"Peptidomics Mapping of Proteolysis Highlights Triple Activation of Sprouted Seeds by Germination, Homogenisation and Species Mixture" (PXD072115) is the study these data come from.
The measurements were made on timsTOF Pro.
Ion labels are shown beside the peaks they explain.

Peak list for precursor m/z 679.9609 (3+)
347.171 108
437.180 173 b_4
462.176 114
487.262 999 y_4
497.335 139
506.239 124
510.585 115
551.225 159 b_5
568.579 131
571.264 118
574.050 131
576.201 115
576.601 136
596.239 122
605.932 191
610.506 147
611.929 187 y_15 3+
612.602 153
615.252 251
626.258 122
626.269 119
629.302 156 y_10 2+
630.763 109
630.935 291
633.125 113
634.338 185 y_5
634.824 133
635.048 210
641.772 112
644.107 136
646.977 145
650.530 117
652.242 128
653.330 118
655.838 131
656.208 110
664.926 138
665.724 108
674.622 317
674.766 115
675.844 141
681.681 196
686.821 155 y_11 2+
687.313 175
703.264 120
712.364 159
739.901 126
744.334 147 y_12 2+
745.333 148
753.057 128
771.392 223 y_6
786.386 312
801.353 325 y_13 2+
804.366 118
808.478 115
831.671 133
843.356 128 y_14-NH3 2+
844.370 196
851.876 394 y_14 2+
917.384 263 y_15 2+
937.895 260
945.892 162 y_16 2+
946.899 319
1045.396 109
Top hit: FGMTNDDQDKDHFPTNR [very strong]
Chemical formula: C85H124N26O31S
Calculated mass: 2036.8647 Da
Mass error: -1.9 ppm
Backbone bonds with an ion: 10 of 16
From protein: Late embryogenesis abundant protein 2 (O49817)
Stretches of unproven order: Q8-D11, P14-R17